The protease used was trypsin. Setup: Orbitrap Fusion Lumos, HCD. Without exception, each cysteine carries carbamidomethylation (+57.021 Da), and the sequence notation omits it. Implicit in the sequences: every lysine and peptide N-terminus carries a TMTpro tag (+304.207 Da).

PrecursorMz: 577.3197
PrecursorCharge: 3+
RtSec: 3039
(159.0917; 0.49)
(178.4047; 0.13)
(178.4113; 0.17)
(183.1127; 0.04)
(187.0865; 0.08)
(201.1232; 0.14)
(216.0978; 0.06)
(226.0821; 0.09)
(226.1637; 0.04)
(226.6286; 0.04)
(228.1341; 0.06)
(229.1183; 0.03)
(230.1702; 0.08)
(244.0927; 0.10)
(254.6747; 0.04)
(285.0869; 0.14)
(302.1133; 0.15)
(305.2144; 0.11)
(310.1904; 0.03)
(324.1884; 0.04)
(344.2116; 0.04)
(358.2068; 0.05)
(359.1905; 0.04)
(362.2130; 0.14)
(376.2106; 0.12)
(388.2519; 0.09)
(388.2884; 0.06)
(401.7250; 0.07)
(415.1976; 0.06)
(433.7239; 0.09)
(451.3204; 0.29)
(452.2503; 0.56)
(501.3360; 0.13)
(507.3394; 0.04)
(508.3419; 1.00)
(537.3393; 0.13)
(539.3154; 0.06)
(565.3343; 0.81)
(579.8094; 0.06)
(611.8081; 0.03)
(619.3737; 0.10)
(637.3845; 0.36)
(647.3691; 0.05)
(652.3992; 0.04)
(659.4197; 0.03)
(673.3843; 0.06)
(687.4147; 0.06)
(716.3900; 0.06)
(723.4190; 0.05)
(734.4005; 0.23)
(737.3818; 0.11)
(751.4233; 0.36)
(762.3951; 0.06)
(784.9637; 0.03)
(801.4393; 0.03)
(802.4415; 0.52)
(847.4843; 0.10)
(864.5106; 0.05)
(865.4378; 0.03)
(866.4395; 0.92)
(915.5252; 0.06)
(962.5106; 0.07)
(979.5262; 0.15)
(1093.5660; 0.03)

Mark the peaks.
y1 = 451.3204, y1++ = 226.1637, y2 = 508.3419, y2++ = 254.6747, y3 = 637.3845, y5 = 864.5106, b1 = 452.2503, b2 = 565.3343, b4 = 866.4395, b5 = 979.5262, b6 = 1093.5660, y3-H2O = 619.3737, y3-H2O++ = 310.1904, y4-NH3 = 734.4005, y5-NH3 = 847.4843, y6-NH3 = 962.5106, b2-CH4SO = 501.3360, b3-CH4SO = 687.4147, b4-CH4SO = 802.4415, b5-CH4SO = 915.5252, a2 = 537.3393, a3 = 723.4190, internal DL-CO = 201.1232, internal NE-CO = 216.0978, internal NE-H2O = 226.0821, internal LN = 228.1341, internal DL = 229.1183, internal NE = 244.0927, internal WD = 302.1133, internal LWD = 415.1976, W immonium = 159.0917, tag ion = 305.2144

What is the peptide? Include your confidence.
M(ox)LWDLNEGK, firm

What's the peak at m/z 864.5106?
m/z 864.5106 corresponds to y5, i.e. the last 5 residues (LNEGK), charge 1+.

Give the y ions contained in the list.
y1, y2, y3 and y5.

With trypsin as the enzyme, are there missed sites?
No missed sites.

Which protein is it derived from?
Small ribosomal subunit protein RACK1 (RACK1, P63244), residues 217 to 225.